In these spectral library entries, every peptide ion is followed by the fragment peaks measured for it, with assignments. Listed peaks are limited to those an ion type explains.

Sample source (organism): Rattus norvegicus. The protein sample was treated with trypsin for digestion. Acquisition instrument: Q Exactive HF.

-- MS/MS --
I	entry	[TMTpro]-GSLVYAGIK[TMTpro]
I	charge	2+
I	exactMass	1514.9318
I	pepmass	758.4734
136.076/5 [Y immonium]
305.215/14 [cleaved tag]
362.236/5 [b1]
449.268/11 [b2]
451.320/31 [y1]
534.357/6 [a3]
562.353/22 [b3]
564.404/6 [y2]
621.426/22 [y3]
633.426/6 [a4]
661.421/32 [b4]
692.463/17 [y4]
796.489/5 [a5]
824.484/25 [b5]
855.526/24 [y5]
895.522/20 [b6]
952.543/17 [b7]
954.595/8 [y6]
1065.629/12 [b8]
1515.941/100 [precursor]
Confidence in the match: confident